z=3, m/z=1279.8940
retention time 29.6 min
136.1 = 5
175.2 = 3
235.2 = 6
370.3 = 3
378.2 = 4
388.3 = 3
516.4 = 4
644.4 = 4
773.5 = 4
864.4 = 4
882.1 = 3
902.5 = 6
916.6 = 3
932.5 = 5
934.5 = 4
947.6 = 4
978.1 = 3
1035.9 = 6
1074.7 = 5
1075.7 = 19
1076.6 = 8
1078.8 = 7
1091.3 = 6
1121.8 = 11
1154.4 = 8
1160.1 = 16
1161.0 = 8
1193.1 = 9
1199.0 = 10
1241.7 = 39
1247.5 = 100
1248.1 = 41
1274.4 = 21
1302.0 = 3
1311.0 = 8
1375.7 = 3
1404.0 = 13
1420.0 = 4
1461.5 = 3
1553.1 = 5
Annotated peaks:
m/z 388.3: y3+
m/z 516.4: y4+
m/z 644.4: y5+
m/z 773.5: y6+
m/z 902.5: y7+
m/z 1091.3: y18++
m/z 1311.0: y22++
m/z 1404.0: y24++
m/z 1461.5: y25++
m/z 1154.4: y29+++
m/z 378.2: b3+
m/z 370.3: y3-H2O+
m/z 947.6: y16-H2O++
m/z 1553.1: y27-H3PO4++
m/z 1078.8: y28-H3PO4+++
m/z 1121.8: y29-H3PO4+++
m/z 934.5: b8-H3PO4+
m/z 1420.0: b25-H3PO4++
m/z 1075.7: b28-H3PO4+++
m/z 1199.0: b31-H3PO4+++
m/z 235.2: a2+
m/z 1160.1: y19++ or y30-H3PO4+++
m/z 1247.5: parent-H3PO4+++
Call: YVDEENS[+79.9663]DGETSNHRLQETSSQSYVEEQKQLK, 50%; YVDEENSDGETSNHRLQETSSQS[+79.9663]YVEEQKQLK, 5%; YVDEENSDGETSNHRLQETSS[+79.9663]QSYVEEQKQLK, 5%; YVDEENSDGETSNHRLQETS[+79.9663]SQSYVEEQKQLK, 5%; something unlisted, 35%
Observed mass: 3836.660 Da

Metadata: Sampled organism(s): Homo sapiens. The study asks which proteins associate with the CTP synthetase CTPS1. GFP-tagged CTPS1 or GFP alone was stably expressed in CTPS1-knockout HEK293T cells and pulled down with anti-GFP beads for interactor identification by LC-MS/MS, with four independent samples per bait. Conditions of this sample: strain: HEK293T; material: cells; extract: GFP-Trap immunoprecipitate, on-bead tryptic digest. The protease used was trypsin. Spectra from Orbitrap Fusion, fragmentation method HCD. Expect fragment mass errors of up to 0.5 m/z.